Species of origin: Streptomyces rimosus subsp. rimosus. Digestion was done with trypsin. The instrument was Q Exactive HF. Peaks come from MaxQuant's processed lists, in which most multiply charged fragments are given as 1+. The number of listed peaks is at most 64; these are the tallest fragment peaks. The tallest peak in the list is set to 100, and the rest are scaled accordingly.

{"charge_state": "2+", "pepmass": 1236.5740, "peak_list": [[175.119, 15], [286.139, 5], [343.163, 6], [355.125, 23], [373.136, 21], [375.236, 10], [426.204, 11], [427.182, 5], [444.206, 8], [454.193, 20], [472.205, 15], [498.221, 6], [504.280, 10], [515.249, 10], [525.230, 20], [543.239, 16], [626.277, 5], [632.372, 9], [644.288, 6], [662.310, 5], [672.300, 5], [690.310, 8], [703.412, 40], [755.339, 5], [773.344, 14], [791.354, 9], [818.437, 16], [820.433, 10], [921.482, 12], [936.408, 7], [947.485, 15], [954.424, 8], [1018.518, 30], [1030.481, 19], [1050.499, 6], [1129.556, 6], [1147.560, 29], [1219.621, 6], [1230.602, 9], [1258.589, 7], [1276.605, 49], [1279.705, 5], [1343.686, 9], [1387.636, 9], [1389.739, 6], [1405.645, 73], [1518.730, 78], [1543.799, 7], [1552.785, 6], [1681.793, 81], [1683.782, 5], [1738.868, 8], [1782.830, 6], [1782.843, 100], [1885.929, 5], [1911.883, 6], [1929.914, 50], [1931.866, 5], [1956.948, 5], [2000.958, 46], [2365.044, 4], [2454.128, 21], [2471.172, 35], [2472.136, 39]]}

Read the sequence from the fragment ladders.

For the precursor at m/z 1236.5740 in charge state 2+, the neutral mass is 2471.133 Da.

y ions, from the C-terminus, starting at water plus a proton (19.018):
y1 175.119: +156.101 = R
y3 375.236: +200.117 = a gap that fits L/I + S, or T + V (order open)
y4 504.280: +129.044 = E
y5 632.372: +128.092 = K
y6 703.412: +71.040 = A
y7 818.437: +115.025 = D
y8 947.485: +129.048 = E
y9 1018.518: +71.033 = A
y10 1147.560: +129.042 = E
y11 1276.605: +129.045 = E
y12 1405.645: +129.040 = E
y13 1518.730: +113.085 = L/I
y14 1681.793: +163.063 = Y
y15 1782.843: +101.050 = T
y16 1929.914: +147.071 = F
y17 2000.958: +71.044 = A
Step from the last y ion to MH+: 471.18 = a stretch of undetermined residues

The b ladder begins at 1.007 (a proton) and is read from the N-terminus:
b(n) 373.136: +372.129 = a stretch of undetermined residues
b(n) 472.205: +99.069 = V
b(n) 543.239: +71.034 = A
b(n) 690.310: +147.071 = F
b(n) 791.354: +101.044 = T
b(n) 954.424: +163.070 = Y

Putting the steps together: {372.129}VAFTYLEEEAEDAKE{200.117}R. This is not a full sequence. Leu and Ile weigh the same, so both are written L.

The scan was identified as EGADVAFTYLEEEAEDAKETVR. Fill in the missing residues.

372.129 = EGAD (calculated 372.128)
200.117 = TV (calculated 200.116)
Its calculated mass is 2471.134 Da, and the precursor gives 2471.133.

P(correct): 99%
Peak labels: 175.119 = y1, 286.139 = internal ADV, 343.163 = internal GADV, 355.125 = b4-H2O, 373.136 = b4, 375.236 = y3, 454.193 = b5-H2O, 472.205 = b5, 504.280 = y4, 515.249 = a6, 525.230 = b6-H2O, 543.239 = b6, 632.372 = y5, 672.300 = b7-H2O, 690.310 = b7, 703.412 = y6, 773.344 = b8-H2O, 791.354 = b8, 818.437 = y7, 936.408 = b9-H2O, 947.485 = y8, 954.424 = b9, 1018.518 = y9, 1129.556 = y10-H2O, 1147.560 = y10, 1258.589 = y11-H2O, 1276.605 = y11, 1387.636 = y12-H2O, 1405.645 = y12, 1518.730 = y13, 1681.793 = y14, 1782.843 = y15, 1929.914 = y16, 2000.958 = y17, 2472.136 = precursor